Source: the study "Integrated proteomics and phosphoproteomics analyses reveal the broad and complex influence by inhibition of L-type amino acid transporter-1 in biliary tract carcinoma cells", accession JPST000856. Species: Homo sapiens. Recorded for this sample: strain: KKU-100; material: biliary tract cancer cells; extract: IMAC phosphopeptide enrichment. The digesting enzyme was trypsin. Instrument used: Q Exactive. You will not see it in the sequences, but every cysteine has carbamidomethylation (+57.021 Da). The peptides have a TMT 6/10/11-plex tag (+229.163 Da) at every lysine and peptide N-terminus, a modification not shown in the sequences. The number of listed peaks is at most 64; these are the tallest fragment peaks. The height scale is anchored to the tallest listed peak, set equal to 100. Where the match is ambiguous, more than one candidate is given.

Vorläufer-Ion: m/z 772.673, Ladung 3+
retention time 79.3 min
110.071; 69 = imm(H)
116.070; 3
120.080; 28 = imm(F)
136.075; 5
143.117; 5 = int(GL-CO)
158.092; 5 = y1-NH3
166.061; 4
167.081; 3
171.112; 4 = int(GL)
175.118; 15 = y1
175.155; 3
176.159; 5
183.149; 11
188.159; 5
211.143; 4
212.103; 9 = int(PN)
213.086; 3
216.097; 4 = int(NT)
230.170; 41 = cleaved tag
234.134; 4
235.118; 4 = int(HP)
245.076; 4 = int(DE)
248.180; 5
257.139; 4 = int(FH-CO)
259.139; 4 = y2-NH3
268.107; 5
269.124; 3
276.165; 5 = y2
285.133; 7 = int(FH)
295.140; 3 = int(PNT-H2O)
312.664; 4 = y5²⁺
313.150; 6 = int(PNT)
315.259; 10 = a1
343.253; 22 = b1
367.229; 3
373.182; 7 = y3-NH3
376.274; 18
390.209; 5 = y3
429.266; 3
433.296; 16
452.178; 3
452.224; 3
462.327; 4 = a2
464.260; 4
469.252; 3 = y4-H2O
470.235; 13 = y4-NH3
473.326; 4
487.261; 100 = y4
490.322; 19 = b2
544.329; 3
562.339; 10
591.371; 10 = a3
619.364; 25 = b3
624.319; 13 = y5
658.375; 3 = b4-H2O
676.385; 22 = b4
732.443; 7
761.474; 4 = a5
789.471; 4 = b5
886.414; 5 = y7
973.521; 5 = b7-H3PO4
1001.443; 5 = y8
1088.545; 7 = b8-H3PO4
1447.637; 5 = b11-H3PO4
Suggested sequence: LFEGLS[Phospho]DDEDDFHPNTR (very strong)
Chemical formula: C94[13C]4H144N24[15N]O38P
Calculated mass: 2314.9946 Da
Backbone bonds with an ion: 12 of 16
Protein's organism: Homo sapiens
Measured neutral mass: 2314.997 Da
Peptide ends: one end was not made by the enzyme